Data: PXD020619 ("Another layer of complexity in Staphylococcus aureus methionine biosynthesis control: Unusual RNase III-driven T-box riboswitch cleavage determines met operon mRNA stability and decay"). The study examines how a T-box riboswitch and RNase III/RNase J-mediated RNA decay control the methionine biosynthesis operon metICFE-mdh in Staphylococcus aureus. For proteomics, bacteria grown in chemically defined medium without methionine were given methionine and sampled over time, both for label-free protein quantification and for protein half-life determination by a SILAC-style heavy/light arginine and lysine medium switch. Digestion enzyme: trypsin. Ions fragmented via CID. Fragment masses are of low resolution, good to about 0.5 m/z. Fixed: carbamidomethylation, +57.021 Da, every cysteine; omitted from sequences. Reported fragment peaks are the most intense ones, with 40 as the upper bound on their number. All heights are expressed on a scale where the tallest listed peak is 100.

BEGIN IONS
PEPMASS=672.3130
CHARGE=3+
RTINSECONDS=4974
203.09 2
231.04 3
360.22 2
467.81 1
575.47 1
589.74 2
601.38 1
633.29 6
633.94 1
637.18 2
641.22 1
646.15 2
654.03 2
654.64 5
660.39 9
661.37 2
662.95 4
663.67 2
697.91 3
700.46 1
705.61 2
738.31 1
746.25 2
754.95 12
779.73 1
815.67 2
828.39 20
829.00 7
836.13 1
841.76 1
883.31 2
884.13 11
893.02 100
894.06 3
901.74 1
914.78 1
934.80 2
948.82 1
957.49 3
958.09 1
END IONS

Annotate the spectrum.
m/z 934.80: y8
m/z 697.91: y12++
m/z 754.95: y13++
m/z 828.39: y14++
m/z 893.02: y15++
m/z 957.49: y16++
m/z 231.04: b2
m/z 884.13: y15-H2O++

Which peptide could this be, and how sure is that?
TEEFNESMINDIK(+8.01)EGDK(+8.01) (firm)